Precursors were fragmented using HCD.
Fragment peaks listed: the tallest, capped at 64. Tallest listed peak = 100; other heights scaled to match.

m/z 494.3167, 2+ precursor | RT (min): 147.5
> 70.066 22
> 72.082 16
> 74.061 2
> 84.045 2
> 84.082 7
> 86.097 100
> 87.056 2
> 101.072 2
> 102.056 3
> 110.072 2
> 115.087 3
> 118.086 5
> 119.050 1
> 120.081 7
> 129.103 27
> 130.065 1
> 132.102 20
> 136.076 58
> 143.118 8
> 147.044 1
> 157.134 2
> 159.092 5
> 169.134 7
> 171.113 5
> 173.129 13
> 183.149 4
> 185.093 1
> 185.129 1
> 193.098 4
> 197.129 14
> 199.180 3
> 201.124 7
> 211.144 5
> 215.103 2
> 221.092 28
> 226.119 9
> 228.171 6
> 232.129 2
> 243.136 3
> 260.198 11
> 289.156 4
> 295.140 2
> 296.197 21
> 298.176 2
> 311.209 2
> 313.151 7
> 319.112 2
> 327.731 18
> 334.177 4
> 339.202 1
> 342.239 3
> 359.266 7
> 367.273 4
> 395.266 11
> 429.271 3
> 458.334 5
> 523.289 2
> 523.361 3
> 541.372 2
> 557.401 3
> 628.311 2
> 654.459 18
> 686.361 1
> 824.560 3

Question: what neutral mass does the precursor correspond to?
Result 986.619 Da; calc: (m/z − 1.00728) × 2.

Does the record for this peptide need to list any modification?
None.

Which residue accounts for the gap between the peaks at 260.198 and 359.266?
A difference of 99.068 is observed; it matches valine (V), residue mass 99.068.

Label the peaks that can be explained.
132.102: y1
260.198: y2
359.266: y3
458.334: y4
557.401: y5
654.459: y6
327.731: y6 2+
824.560: y8
221.092: b2
334.177: b3
342.239: y3-NH3
193.098: a2
143.118: int(GL-CO)
169.134: int(PV-CO)
171.113: int(GL)
183.149: int(LP-CO)
197.129: int(PV)
211.144: int(LP)
228.171: int(VK)
296.197: int(PVV)
395.266: int(PVVV)
523.361: int(PVVVK)
70.066: P immonium
72.082: V immonium
84.082: K-NH3 immonium
86.097: L/I immonium
136.076: Y immonium

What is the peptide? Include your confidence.
YGLPVVVKL, 0.90

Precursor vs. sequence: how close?
The error is +2.4 ppm relative to the theoretical m/z of 494.3155.